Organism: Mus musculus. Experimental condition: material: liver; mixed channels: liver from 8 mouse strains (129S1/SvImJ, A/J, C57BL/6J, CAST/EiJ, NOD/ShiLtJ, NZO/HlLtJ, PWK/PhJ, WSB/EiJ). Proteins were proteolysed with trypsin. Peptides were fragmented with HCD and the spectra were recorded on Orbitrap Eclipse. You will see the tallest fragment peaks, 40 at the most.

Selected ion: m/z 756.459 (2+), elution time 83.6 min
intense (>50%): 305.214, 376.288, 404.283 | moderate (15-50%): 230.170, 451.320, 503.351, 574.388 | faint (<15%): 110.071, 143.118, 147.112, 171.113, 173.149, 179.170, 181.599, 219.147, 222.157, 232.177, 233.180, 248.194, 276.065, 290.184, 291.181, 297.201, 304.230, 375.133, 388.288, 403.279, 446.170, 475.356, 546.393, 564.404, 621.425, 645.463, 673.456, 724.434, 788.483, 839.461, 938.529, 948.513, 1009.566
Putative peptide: [TMTpro]-VVAVDCGIK[TMTpro]
Match confidence: firm
Elemental formula: C55[13C]14H120N12[15N]4O18S
Bonds covered: 8 of 8
From protein: Carbamoyl-phosphate synthase [ammonia], mitochondrial (Cps1, Q8C196)
Residues: 220-228
Species: Mus musculus
Residues whose order the peaks leave open: none
Peaks accounted for: b1 at 404.28 | a1 at 376.29 | tag ion at 305.21 | b2 at 503.35 | b3 at 574.39 | y1 at 451.32 | b5 at 788.48 | y4 at 724.43 | b7 at 948.51 | b4 at 673.46 | y5 at 839.46 | y3 at 621.43 | a2 at 475.36 | int VA-CO at 143.12 | y2 at 564.40 | int VA at 171.11 | y7 at 1009.57 | int DCG at 276.07 | a3 at 546.39 | int VDCG at 375.13 | a4 at 645.46 | y6 at 938.53